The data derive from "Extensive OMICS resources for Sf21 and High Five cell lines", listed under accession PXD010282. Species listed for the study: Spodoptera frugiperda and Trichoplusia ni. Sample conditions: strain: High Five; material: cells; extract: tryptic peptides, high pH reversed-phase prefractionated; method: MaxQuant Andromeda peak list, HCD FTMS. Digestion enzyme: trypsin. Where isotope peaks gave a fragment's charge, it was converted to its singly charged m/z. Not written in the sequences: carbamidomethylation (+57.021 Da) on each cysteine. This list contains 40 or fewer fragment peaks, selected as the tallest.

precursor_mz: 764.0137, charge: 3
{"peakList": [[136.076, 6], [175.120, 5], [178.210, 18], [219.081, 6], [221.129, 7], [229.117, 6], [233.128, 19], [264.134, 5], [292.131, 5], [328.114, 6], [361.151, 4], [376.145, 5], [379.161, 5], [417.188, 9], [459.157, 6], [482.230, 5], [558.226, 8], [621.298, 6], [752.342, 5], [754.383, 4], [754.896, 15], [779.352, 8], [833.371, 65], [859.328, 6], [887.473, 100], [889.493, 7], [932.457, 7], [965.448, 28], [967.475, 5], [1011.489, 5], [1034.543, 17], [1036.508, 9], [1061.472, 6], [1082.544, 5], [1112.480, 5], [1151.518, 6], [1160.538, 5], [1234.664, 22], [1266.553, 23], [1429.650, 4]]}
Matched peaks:
y7: 833.371
y7^2: 417.188
y8: 932.457
b8: 859.328
y5: 621.298
y9: 1061.472
int. PDD: 328.114
y10: 1160.538
b11-H2O: 1112.480
Top hit: EDEVGAEELSAVEVPDDMVEK, good, 90%
Elemental formula: C95H152N22O41S
Calculated monoisotopic mass: 2289.0206 Da
Precursor mass error: -0.6 ppm
Intensity explained: 23%
Backbone bonds with an ion: 6 of 20
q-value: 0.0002
Source protein: Protein HGH1 homolog (LOC113509017, A0A7E5X5L4)
Residues: 328-348
Observed mass: 2289.019 Da
Residues the ladder does not order: E1-E8, L9-A11, P15-D16, D17-K21